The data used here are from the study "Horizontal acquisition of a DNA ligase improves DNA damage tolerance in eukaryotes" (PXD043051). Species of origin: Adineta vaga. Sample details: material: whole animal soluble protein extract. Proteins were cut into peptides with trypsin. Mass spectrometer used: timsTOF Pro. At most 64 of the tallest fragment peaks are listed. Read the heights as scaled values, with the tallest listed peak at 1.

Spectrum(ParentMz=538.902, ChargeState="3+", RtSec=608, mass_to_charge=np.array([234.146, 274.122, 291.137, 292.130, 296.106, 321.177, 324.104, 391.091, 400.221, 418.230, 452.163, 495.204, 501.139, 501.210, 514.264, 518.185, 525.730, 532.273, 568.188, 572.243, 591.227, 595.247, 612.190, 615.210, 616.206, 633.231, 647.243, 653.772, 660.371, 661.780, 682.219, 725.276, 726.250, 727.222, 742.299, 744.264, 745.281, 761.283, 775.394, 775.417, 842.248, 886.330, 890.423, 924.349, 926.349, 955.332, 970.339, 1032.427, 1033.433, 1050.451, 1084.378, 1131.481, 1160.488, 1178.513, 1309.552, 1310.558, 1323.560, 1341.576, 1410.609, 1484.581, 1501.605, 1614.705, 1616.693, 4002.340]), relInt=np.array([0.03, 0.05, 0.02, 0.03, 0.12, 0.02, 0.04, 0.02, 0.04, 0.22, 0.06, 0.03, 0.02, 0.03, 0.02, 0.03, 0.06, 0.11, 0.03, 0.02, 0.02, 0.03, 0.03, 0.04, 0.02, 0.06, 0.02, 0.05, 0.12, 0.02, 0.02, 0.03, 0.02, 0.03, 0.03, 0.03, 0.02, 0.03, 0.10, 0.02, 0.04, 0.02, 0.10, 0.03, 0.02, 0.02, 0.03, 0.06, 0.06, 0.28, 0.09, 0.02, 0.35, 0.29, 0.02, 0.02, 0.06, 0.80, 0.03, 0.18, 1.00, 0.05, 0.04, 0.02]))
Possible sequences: {"IC(+57.02)YQC(+57.02)DDKNPSSK": "near certain, 99%"}
Modified residues: carbamidomethylation on C2 and carbamidomethylation on C5 | Elemental formula: C65H103N19O25S2 | Share of listed intensity explained: 73% | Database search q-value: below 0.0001 | Observed mass: 1613.684 Da | Stretches of unproven order: S12-K13
Fragment assignments:
mz,ion
234.146,y2+
274.122,b2+
292.130,internal YQ
296.106,internal C(+57.02)Y-CO
321.177,y3+
324.104,internal C(+57.02)Y
391.091,internal C(+57.02)DD
400.221,y4-H2O+
418.230,y4+
452.163,internal C(+57.02)YQ
501.210,y12+++
514.264,y5-H2O+
525.730,y9++
532.273,y5+
612.190,internal C(+57.02)YQC(+57.02)
660.371,y6+
725.276,b5+
742.299,y12-H2O++
775.394,y7+
890.423,y8+
955.332,b7+
1033.433,y9-NH3+
1050.451,y9+
1178.513,y10+
1323.560,y11-H2O+
1341.576,y11+
1484.581,y12-NH3+
1501.605,y12+